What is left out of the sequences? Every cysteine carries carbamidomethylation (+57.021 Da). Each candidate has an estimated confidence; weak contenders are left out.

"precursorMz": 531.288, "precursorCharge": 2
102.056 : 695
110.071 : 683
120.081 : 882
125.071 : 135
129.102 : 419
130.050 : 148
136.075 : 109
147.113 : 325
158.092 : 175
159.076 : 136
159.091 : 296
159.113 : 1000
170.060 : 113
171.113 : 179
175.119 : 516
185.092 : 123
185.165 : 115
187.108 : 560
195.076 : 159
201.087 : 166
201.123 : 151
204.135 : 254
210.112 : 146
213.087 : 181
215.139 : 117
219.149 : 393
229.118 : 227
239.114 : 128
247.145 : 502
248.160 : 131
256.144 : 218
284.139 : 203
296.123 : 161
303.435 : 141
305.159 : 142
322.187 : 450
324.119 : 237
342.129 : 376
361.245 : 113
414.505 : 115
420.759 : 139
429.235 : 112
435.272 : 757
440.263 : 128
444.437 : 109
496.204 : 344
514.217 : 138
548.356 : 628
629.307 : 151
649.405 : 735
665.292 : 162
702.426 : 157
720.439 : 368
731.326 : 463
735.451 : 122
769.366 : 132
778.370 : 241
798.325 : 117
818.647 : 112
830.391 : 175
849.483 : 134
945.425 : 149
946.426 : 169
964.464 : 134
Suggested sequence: [-17.0265]-QTEATLLFR (confidence 0.99)
Elemental formula: C48H76N12O15 | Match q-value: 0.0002 | Stretches of unproven order: Q1-T2
Peak labels:
F immonium 120.081
y3 435.272
y5 649.405
E immonium 102.056
y4 548.356
y1 175.119
y2 322.187
b3 342.129
y6 720.439
b5-H2O 496.204
b3-H2O 324.119
b2 213.087
y1-NH3 158.092
b2-H2O 195.076
y6-H2O 702.426
y2-NH3 305.159
b5 514.217
y7 849.483
a2 185.092

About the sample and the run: Proteins were subjected to digestion with trypsin. The mass spectrometer used for acquisition was Q Exactive HF-X.